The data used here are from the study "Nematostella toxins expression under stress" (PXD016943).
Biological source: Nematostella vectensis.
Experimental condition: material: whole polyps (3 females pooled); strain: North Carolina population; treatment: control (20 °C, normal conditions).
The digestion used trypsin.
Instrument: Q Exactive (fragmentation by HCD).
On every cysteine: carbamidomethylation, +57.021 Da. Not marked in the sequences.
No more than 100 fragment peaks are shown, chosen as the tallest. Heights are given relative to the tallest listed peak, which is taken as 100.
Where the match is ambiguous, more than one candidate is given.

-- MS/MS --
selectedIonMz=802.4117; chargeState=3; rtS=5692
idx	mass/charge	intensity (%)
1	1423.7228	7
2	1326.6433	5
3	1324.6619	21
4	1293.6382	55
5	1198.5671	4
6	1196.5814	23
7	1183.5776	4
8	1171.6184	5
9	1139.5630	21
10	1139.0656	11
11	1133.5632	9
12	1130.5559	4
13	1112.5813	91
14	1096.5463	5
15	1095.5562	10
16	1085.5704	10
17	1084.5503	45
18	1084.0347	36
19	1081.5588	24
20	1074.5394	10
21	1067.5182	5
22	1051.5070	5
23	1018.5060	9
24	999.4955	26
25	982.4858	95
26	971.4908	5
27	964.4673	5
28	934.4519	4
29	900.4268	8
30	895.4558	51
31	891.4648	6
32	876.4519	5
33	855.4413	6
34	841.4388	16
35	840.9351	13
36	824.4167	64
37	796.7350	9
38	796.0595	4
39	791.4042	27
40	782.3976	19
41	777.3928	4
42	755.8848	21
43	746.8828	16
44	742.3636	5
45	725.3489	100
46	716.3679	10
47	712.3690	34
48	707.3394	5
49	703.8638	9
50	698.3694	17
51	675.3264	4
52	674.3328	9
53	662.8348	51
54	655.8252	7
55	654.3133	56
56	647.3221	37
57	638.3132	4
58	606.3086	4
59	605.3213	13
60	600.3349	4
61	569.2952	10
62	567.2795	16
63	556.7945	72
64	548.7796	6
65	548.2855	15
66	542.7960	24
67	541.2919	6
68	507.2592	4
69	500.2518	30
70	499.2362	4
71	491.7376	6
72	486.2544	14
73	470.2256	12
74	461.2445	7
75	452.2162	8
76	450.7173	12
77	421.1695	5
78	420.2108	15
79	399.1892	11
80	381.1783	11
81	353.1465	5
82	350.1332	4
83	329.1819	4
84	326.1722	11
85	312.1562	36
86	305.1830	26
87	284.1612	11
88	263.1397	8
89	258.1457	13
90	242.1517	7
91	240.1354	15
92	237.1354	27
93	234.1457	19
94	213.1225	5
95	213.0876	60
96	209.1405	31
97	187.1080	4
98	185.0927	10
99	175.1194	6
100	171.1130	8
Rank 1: KEEMRPEVLPDVSAVASFDASK
Match confidence: 99%
Could also be: none close
Mods: none | Error: +7.8 ppm | Share of listed intensity explained: 77% | Protein: Thypedin (NEMVEDRAFT_v1g238389, A7RHW3) | Location: 267-288 | Taxon: Nematostella vectensis | Observed mass: 2404.213 Da
Explained peaks:
mz,ion
234.15,y2
305.18,y3
420.21,y4
567.28,y5
654.31,y6
725.35,y7
824.42,y8
895.46,y9
982.49,y10
1081.56,y11
1196.58,y12
1293.64,y13
647.32,y13++
703.86,y14++
1074.54,y20++
1139.07,y21++
258.15,b2
674.33,b5
900.43,b7
450.72,b7++
999.50,b8
500.25,b8++
1112.58,b9
556.79,b9++
605.32,b10++
1324.66,b11
662.83,b11++
1423.72,b12
712.37,b12++
755.88,b13++
791.40,b14++
840.94,b15++
876.45,b16++
707.34,y7-H2O
638.31,y13-H2O++
1130.56,y21-NH3++
240.14,b2-H2O
185.09,b3-H2O++
1095.56,b9-NH3
548.29,b9-NH3++
746.88,b13-H2O++
782.40,b14-H2O++
796.74,parent-NH3+++
171.11,int. AV
187.11,int. VS
213.09,int. PD
242.15,int. AVA
312.16,int. PDV
326.17,int. PEV
329.18,int. SAVA
350.13,int. SFD
399.19,int. PDVS
470.23,int. PDVSA
569.30,int. PDVSAV
841.44,b15++ iso1
1139.56,y21++ iso1